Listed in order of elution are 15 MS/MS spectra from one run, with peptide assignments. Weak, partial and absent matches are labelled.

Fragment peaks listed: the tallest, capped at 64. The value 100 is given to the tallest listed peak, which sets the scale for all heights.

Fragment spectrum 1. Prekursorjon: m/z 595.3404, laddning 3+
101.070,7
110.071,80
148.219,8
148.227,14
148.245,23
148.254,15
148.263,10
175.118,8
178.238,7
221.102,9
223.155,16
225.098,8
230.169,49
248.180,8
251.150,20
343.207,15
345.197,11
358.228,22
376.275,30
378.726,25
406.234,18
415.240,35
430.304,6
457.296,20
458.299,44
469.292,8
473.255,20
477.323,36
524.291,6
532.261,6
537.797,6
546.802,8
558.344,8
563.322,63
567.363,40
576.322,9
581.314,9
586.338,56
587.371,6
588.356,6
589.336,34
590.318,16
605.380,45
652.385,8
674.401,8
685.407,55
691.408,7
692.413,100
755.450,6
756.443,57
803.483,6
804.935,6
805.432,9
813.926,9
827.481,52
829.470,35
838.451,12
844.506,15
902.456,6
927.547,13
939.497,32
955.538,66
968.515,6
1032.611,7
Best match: [TMT6plex]-DQLVAAQHSQTK[TMT6plex]
Estimated confidence: near certain
Calculated monoisotopic mass: 1782.9994 Da
Mass error: -0.0 ppm
Bond coverage: 11 of 11
Peak labels:
- 692.413: y4+
- 110.071: Imm-H
- 955.538: b7+
- 756.443: b5+
- 586.338: b3+
- 685.407: b4+
- 827.481: b6+
- 230.169: tag ion
- 605.380: y3+
- 477.323: y2+
- 415.240: y5++
- 829.470: y5+
- 589.336: precursor-H2O+++
- 376.275: y1+
- 473.255: b2+
- 406.234: y5-H2O++
- 590.318: b9++
- 927.547: a7+
- 345.197: b1+
- 581.314: b9-H2O++
- 546.802: b8++
- 674.401: y4-H2O+
- 225.098: int(HS)
- 558.344: a3+
- 101.070: Imm-Q
- 537.797: b8-H2O++
- 588.356: y3-NH3+
- 587.371: y3-H2O+

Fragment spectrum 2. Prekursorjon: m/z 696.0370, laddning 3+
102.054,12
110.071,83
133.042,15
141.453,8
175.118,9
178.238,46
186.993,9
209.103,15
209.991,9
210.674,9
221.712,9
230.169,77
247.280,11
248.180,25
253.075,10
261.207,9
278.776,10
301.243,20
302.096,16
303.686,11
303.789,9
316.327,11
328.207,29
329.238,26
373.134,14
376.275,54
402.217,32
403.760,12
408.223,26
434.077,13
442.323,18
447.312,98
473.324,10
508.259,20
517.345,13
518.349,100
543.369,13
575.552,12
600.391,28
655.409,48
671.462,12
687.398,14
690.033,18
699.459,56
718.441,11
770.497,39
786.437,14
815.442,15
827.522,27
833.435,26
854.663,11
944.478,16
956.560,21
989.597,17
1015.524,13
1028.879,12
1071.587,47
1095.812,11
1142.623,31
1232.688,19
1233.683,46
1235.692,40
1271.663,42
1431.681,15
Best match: [TMT6plex]-VLTGVAGEDAEC[Carbamidomethyl]HAAK[TMT6plex]
Estimated confidence: near certain
Calculated monoisotopic mass: 2085.0930 Da
Mass error: -1.9 ppm
Bond coverage: 15 of 15
Peak labels:
- 518.349: y3+
- 447.312: y2+
- 110.071: Imm-H
- 230.169: tag ion
- 699.459: b5+
- 376.275: y1+
- 655.409: y4+
- 1071.587: b9+
- 1271.663: b11+
- 770.497: b6+
- 1142.623: b10+
- 328.207: y4++
- 600.391: b4+
- 827.522: b7+
- 329.238: b1+
- 408.223: y5++
- 956.560: b8+
- 301.243: a1+
- 508.259: y7++
- 690.033: precursor-H2O+++
- 442.323: b2+
- 944.478: y6+
- 302.096: int(GED)
- 133.042: Imm-C(cam)
- 209.103: int(HA)
- 815.442: y5+
- 373.134: int(AGED)
- 543.369: b3+
- 1015.524: y7+
- 102.054: Imm-E
- 671.462: a5+

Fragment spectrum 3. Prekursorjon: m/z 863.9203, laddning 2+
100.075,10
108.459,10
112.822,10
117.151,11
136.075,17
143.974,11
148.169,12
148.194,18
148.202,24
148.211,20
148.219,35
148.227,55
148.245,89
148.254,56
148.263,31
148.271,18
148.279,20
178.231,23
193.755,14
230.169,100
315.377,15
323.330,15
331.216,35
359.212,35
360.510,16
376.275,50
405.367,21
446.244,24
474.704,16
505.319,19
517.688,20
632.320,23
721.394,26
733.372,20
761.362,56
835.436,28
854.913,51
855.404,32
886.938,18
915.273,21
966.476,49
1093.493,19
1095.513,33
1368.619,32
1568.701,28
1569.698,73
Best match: [TMT6plex]-ESWEMNSEEK[TMT6plex]
Estimated confidence: near certain
Calculated monoisotopic mass: 1725.8285 Da
Mass error: -1.4 ppm
Bond coverage: 9 of 9
Peak labels:
- 230.169: tag ion
- 761.362: b4+
- 854.913: precursor-H2O++
- 376.275: y1+
- 966.476: y6+
- 331.216: a1+
- 359.212: b1+
- 1095.513: y7+
- 855.404: precursor-NH3++
- 1368.619: y9+
- 835.436: y5+
- 721.394: y4+
- 446.244: b2+
- 632.320: b3+
- 733.372: a4+
- 1093.493: b7+
- 505.319: y2+

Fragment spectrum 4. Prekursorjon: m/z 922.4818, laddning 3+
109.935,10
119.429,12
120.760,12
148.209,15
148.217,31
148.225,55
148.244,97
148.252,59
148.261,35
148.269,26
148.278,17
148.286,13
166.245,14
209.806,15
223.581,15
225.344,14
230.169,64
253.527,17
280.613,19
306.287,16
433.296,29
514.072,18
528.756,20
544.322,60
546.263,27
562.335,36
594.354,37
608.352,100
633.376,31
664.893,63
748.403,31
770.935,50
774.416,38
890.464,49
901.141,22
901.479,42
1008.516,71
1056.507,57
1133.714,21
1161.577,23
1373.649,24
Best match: [TMT6plex]-LEK[TMT6plex]EEQIPDGM[Oxidation]C[Carbamidomethyl]IDAEGK[TMT6plex]
Estimated confidence: very likely
Calculated monoisotopic mass: 2764.4232 Da
Mass error: +0.1 ppm
Bond coverage: 8 of 17
Peak labels:
- 608.352: b6++
- 230.169: tag ion
- 664.893: b7++
- 544.322: b5++
- 770.935: b9++
- 562.335: y3+
- 633.376: y4+
- 748.403: y5+
- 433.296: y2+
- 1373.649: y11-CH4SO+
- 1161.577: y9-CH4SO+

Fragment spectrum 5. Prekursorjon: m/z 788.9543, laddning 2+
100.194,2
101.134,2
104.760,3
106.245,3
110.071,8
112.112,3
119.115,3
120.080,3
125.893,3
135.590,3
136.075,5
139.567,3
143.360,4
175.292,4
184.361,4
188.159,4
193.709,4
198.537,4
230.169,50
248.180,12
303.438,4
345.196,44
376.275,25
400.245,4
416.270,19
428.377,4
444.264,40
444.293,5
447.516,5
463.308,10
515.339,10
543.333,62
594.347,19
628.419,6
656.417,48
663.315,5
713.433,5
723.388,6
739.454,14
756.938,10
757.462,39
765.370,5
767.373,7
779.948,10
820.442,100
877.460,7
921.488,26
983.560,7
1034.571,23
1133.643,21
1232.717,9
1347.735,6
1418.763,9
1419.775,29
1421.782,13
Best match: [TMT6plex]-DVVLTPEMSK[TMT6plex]
Estimated confidence: near certain
Calculated monoisotopic mass: 1575.8948 Da
Mass error: -0.5 ppm
Bond coverage: 9 of 9
Peak labels:
- 820.442: y5+
- 543.333: b3+
- 230.169: tag ion
- 656.417: b4+
- 345.196: b1+
- 444.264: b2+
- 757.462: b5+
- 921.488: y6+
- 376.275: y1+
- 1034.571: y7+
- 1133.643: y8+
- 416.270: a2+
- 594.347: y3+
- 739.454: b5-H2O+
- 463.308: y2+
- 779.948: precursor-H2O++
- 515.339: a3+
- 1232.717: y9+
- 983.560: b7+
- 723.388: y4+
- 628.419: a4+

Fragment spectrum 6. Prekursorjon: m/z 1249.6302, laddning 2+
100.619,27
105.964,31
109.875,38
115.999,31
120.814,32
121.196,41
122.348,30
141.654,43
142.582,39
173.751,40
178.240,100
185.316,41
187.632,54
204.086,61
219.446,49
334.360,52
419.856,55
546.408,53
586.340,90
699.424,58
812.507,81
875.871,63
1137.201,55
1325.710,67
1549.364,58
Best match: [TMT6plex]-NIELIC[Carbamidomethyl]QENEGENNPVLQR
Estimated confidence: toss-up
Peak labels:
- 586.340: b3+
- 812.507: b5+
- 699.424: b4+

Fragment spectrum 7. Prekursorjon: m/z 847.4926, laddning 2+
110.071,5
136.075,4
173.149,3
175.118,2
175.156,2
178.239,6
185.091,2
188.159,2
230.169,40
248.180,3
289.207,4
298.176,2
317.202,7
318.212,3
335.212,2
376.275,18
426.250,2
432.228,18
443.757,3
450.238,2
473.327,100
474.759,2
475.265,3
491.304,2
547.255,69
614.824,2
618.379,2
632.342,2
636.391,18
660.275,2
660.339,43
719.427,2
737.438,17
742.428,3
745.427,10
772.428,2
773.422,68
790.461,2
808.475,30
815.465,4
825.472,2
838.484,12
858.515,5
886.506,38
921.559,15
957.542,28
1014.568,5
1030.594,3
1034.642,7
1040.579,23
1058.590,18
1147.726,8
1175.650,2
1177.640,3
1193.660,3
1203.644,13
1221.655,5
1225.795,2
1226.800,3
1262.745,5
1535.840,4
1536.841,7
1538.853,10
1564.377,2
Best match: [TMT6plex]-SDDLLIATYPK[TMT6plex]
Estimated confidence: near certain
Calculated monoisotopic mass: 1692.9704 Da
Mass error: +0.2 ppm
Bond coverage: 10 of 10
Peak labels:
- 473.327: y2+
- 547.255: b3+
- 773.422: b5+
- 660.339: b4+
- 230.169: tag ion
- 886.506: b6+
- 808.475: y5+
- 957.542: b7+
- 1040.579: b8-H2O+
- 636.391: y3+
- 1058.590: b8+
- 376.275: y1+
- 432.228: b2+
- 737.438: y4+
- 921.559: y6+
- 1203.644: b9-H2O+
- 838.484: precursor-H2O++
- 745.427: a5+
- 1147.726: y8+
- 317.202: b1+
- 1034.642: y7+
- 1221.655: b9+
- 1262.745: y9+
- 858.515: a6+
- 136.075: Imm-Y
- 289.207: a1+
- 1030.594: a8+
- 1193.660: a9+
- 719.427: y4-H2O+
- 618.379: y3-H2O+
- 790.461: y5-H2O+
- 632.342: a4+

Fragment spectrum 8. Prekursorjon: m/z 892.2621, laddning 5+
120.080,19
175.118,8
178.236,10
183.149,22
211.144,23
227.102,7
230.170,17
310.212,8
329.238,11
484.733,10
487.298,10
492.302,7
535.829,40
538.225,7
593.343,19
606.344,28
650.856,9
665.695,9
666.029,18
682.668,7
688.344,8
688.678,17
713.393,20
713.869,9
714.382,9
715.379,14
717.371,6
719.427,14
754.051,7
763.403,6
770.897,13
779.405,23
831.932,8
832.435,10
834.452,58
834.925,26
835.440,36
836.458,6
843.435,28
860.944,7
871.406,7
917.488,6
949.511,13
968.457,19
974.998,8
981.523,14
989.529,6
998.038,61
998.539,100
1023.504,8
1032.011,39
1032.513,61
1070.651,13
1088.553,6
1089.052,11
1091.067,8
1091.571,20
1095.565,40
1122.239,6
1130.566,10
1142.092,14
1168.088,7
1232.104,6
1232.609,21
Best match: [TMT6plex]-VYNLDFNPPHVHGIDDITGEPLVQQEDDK[TMT6plex]PEAVAAR
Estimated confidence: near certain
Calculated monoisotopic mass: 4456.2705 Da
Mass error: +0.8 ppm
Bond coverage: 24 of 35
Peak labels:
- 998.539: y16++ iso1
- 1032.513: b16++ iso1
- 998.038: y16++
- 834.452: b5+
- 535.829: y8++
- 1095.565: b7+
- 1032.011: b16++
- 843.435: y13++
- 606.344: b3+
- 834.925: y13-NH3++
- 211.144: int(PL)
- 779.405: y12++
- 183.149: int(PL-CO)
- 713.393: y7+
- 1091.571: y18++ iso1
- 120.080: Imm-F
- 593.343: y9++
- 666.029: y16+++ iso1
- 688.678: b16+++ iso1
- 230.170: tag ion
- 981.523: b6+
- 715.379: y11++
- 719.427: b4+
- 1070.651: y8+
- 949.511: y15++
- 770.897: y12-NH3++
- 329.238: b1+
- 1089.052: b17++ iso1
- 1130.566: b18-NH3++
- 832.435: b12++ iso1
- 487.298: y5+
- 665.695: y16+++
- 650.856: y10++
- 713.869: b10++
- 1091.067: y18++
- 175.118: y1+
- 1023.504: b16-NH3++
- 831.932: b12++
- 310.212: int(PLV)
- 688.344: b16+++
- 492.302: b2+
- 227.102: int(EP)
- 1232.104: b20++
- 1088.553: b17++
- 763.403: b11++
- 989.529: y16-NH3++

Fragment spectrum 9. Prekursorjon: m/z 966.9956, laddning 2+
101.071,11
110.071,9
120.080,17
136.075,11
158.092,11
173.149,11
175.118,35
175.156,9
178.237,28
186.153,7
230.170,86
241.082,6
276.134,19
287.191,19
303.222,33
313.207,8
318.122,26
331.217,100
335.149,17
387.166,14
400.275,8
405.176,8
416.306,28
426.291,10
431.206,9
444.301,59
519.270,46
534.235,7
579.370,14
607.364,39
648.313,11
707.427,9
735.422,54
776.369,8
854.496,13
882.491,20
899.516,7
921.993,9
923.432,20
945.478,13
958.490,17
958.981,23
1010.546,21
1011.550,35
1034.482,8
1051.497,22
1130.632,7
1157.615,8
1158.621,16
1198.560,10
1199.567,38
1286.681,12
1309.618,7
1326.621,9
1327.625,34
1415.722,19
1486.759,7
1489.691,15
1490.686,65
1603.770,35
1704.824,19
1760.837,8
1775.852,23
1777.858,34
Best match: [TMT6plex]-TIYQFQFQEALC[Carbamidomethyl]R
Estimated confidence: near certain
Calculated monoisotopic mass: 1931.9767 Da
Mass error: -0.0 ppm
Bond coverage: 11 of 12
Peak labels:
- 331.217: b1+
- 230.170: tag ion
- 444.301: b2+
- 735.422: b4+
- 519.270: y4+
- 607.364: b3+
- 175.118: y1+
- 303.222: a1+
- 416.306: a2+
- 318.122: y2-NH3+
- 1051.497: y8+
- 1010.546: b6+
- 923.432: y7+
- 882.491: b5+
- 276.134: int(QF)
- 120.080: Imm-F
- 335.149: y2+
- 1489.691: y11+
- 387.166: int(FQE-H2O)
- 579.370: a3+
- 854.496: a5+
- 648.313: y5+
- 101.071: Imm-Q
- 158.092: y1-NH3+
- 136.075: Imm-Y
- 1198.560: y9+
- 426.291: b2-H2O+
- 1326.621: y10+
- 707.427: a4+
- 431.206: y3-NH3+
- 1157.615: b7+
- 776.369: y6+
- 405.176: int(FQE)

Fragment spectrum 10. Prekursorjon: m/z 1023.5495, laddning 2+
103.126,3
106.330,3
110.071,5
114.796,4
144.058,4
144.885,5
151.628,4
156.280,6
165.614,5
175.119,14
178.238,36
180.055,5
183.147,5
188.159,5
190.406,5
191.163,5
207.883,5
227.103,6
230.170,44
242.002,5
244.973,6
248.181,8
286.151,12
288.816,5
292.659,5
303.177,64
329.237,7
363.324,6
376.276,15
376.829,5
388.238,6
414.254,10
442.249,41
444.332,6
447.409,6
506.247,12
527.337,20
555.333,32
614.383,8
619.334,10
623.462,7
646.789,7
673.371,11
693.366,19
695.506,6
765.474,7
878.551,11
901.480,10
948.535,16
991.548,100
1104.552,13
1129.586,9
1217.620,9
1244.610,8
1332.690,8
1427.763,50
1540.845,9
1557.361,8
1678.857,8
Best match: [TMT6plex]-M[Oxidation]ELPIISNAMLIGDQR
Estimated confidence: very likely
Calculated monoisotopic mass: 2045.0852 Da
Mass error: -0.4 ppm
Bond coverage: 6 of 15
Peak labels:
- 991.548: precursor-CH4SO++
- 303.177: y2+
- 1427.763: y13+
- 230.170: tag ion
- 442.249: b2-CH4SO+
- 555.333: b3-CH4SO+
- 175.119: y1+
- 1104.552: y10+
- 286.151: y2-NH3+
- 506.247: b2+
- 878.551: b6-CH4SO+
- 619.334: b3+
- 1217.620: y11+
- 1540.845: y14+
- 765.474: b5-CH4SO+

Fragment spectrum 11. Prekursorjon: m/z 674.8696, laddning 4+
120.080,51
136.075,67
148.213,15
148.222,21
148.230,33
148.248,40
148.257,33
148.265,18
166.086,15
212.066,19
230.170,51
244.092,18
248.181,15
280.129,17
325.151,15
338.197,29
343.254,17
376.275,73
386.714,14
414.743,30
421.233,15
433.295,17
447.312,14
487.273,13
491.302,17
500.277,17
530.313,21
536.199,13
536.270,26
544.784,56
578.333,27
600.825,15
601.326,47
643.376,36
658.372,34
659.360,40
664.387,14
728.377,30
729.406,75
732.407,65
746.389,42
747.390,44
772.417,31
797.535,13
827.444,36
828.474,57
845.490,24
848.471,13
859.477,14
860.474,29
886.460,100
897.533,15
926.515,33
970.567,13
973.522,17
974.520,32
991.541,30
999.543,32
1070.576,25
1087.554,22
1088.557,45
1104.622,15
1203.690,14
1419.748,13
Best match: [TMT6plex]-GSVAGGAVYLVYDQELLGPSDK[TMT6plex]
Estimated confidence: near certain
Calculated monoisotopic mass: 2695.4474 Da
Mass error: +0.7 ppm
Bond coverage: 12 of 21
Peak labels:
- 729.406: b7+
- 376.275: y1+
- 136.075: Imm-Y
- 732.407: y5+
- 828.474: b8+
- 230.170: tag ion
- 747.390: y11++
- 658.372: b6+
- 991.541: b9+
- 338.197: y4++
- 578.333: y3+
- 845.490: y6+
- 973.522: b9-H2O+
- 491.302: y2+
- 1104.622: b10+
- 1203.690: b11+
- 536.199: int(YDQE)

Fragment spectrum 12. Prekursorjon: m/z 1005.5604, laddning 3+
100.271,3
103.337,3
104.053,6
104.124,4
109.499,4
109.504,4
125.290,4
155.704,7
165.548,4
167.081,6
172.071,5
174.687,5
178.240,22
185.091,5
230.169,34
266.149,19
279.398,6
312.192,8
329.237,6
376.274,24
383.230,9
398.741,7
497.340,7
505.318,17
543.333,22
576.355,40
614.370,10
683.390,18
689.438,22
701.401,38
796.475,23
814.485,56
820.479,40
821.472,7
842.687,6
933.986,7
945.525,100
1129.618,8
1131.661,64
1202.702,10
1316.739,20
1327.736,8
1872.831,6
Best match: [TMT6plex]-VVDASIMPSVVSGNLNAPTIMIAEK[TMT6plex]
Estimated confidence: near certain
Calculated monoisotopic mass: 3013.6598 Da
Mass error: -0.1 ppm
Bond coverage: 16 of 24
Peak labels:
- 945.525: b7+
- 1131.661: y8+
- 814.485: b6+
- 820.479: y5+
- 576.355: y3+
- 701.401: b5+
- 230.169: tag ion
- 376.274: y1+
- 796.475: b6-H2O+
- 543.333: b3+
- 689.438: y4+
- 1316.739: y10+
- 683.390: b5-H2O+
- 505.318: y2+
- 614.370: b4+
- 1202.702: y9+
- 383.230: int(PSVV)
- 1129.618: b9+
- 1327.736: b11+
- 312.192: int(PTI)
- 167.081: int(PS-H2O)
- 104.053: Imm-M
- 329.237: b1+
- 185.091: int(PS)
- 172.071: int(GN)

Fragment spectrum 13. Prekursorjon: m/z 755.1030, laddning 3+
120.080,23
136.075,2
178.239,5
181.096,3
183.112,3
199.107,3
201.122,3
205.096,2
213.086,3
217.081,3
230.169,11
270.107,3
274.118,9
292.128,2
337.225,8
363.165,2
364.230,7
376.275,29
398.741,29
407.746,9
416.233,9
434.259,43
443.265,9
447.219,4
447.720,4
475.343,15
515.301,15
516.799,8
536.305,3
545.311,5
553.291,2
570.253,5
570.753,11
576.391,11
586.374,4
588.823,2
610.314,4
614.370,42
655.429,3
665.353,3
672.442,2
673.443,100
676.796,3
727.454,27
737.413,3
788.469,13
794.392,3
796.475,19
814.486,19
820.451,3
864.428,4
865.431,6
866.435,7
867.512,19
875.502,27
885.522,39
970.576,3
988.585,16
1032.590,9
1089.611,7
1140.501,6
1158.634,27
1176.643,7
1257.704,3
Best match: [TMT6plex]-ADVVISAFGSVLSDPTVK[TMT6plex]
Estimated confidence: near certain
Calculated monoisotopic mass: 2262.2877 Da
Mass error: -0.2 ppm
Bond coverage: 16 of 17
Peak labels:
- 673.443: y4+
- 614.370: b4+
- 885.522: b7+
- 376.275: y1+
- 727.454: b5+
- 875.502: y6+
- 1158.634: b10-H2O+
- 120.080: Imm-F
- 814.486: b6+
- 867.512: b7-H2O+
- 796.475: b6-H2O+
- 988.585: y7+
- 515.301: b3+
- 475.343: y2+
- 788.469: y5+
- 230.169: tag ion
- 576.391: y3+
- 274.118: int(FGS-H2O)
- 1032.590: b8+
- 416.233: b2+
- 337.225: y4++
- 1176.643: b10+
- 1089.611: b9+
- 586.374: a4+
- 213.086: int(DP)
- 1257.704: b11-H2O+
- 183.112: int(IS-H2O)
- 655.429: y4-H2O+
- 970.576: y7-H2O+
- 199.107: int(PT)
- 201.122: int(IS)
- 181.096: int(PT-H2O)
- 205.096: int(FG)
- 363.165: int(SAFG)
- 292.128: int(FGS)

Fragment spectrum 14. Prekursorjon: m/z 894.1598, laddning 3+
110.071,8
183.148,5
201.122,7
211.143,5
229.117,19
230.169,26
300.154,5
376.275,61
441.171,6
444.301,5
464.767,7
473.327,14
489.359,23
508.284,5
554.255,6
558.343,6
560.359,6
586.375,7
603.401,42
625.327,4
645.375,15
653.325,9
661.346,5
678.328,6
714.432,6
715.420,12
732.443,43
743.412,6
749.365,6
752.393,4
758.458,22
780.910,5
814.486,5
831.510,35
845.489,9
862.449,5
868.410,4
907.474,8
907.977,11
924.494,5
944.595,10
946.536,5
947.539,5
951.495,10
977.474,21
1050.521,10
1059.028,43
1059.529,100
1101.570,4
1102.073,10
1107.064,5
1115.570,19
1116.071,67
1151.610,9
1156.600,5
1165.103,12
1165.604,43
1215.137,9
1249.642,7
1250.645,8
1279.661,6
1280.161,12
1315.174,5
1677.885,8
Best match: [TMT6plex]-EGFDALDPFIPILVSNYSPK[TMT6plex]
Estimated confidence: very likely
Calculated monoisotopic mass: 2679.4566 Da
Mass error: +0.4 ppm
Bond coverage: 8 of 19
Peak labels:
- 376.275: y1+
- 230.169: tag ion
- 977.474: b7+
- 473.327: y2+
- 907.474: y6-NH3+
- 678.328: b4+
- 560.359: y3+
- 749.365: b5+
- 924.494: y6+
- 862.449: b6+
Further peaks fit a co-eluting peptide: [TMT6plex]-TLNSISTSTDAASVVHSTDLVVEAIVENLK[TMT6plex], charge 4, m/z 893.74; its peaks: b2+ 444.301, y2+ 489.359, b3+ 558.343, y3+ 603.401, b4+ 645.375, y4+ 732.443, b5+ 758.458, y5+ 831.510, b6+ 845.489, y6+ 944.595, b7+ 946.536, b10+ 1249.642

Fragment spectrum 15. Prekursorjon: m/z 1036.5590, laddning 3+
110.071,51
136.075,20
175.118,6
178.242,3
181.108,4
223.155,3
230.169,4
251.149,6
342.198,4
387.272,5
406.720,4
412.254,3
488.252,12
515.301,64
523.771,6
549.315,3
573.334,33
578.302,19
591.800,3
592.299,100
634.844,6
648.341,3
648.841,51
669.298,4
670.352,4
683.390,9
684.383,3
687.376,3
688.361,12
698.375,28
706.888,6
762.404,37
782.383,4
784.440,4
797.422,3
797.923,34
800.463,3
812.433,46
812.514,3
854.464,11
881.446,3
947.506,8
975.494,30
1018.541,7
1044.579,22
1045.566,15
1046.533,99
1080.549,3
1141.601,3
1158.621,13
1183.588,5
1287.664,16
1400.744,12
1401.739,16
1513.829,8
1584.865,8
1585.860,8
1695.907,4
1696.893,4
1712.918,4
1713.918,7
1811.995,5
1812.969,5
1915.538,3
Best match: [TMT6plex]-LGDPAEYAHLVQAIIENPFINGEVIR
Estimated confidence: near certain
Calculated monoisotopic mass: 3106.6654 Da
Mass error: -3.3 ppm
Bond coverage: 19 of 25
Peak labels:
- 592.299: b9++
- 1046.533: b8+
- 515.301: b3+
- 110.071: Imm-H
- 648.841: b10++
- 812.433: b6+
- 762.404: b12++
- 797.923: b13++
- 573.334: y5+
- 975.494: b7+
- 698.375: b11++
- 1044.579: y9+
- 136.075: Imm-Y
- 1401.739: b24-H2O++
- 1287.664: y11+
- 1158.621: y10+
- 1400.744: y12+
- 854.464: b14++
- 683.390: b5+
- 1585.860: y14+ iso1
- 1513.829: y13+
- 947.506: a7+
- 1584.865: y14+
- 1713.918: y15+ iso1
- 1018.541: a8+
- 175.118: y1+
- 251.149: int(HL)
- 1811.995: y16+
- 1183.588: b9+
- 387.272: y3+
- 1712.918: y15+
- 669.298: int(PAEYAH)
- 784.440: a6+
- 670.352: y6-NH3+
- 342.198: int(EVI)
- 1695.907: y15-NH3+
- 230.169: tag ion
- 1141.601: y10-NH3+
- 800.463: y7+
- 223.155: int(HL-CO)
- 687.376: y6+
- 412.254: int(LVQA)

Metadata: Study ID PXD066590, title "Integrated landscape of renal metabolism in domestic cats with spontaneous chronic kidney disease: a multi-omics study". This one is from Felis catus. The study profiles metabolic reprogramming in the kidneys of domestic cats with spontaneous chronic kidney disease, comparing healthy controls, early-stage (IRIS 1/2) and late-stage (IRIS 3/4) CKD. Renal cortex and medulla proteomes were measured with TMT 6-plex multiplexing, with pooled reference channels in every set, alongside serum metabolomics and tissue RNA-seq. Tissue bead-beaten in RIPA, spiked with beta-lactoglobulin, reduced, alkylated, acetone precipitated, trypsin/Lys-C digested, TMT 6-plex labelled, pooled, RP and SCX cleaned; nanoLC-MS/MS on Orbitrap Fusion Lumos, three injections per TMT set. Recorded for this sample: material: kidney cortex. Digested with trypsin. MS instrument: Orbitrap Fusion Lumos.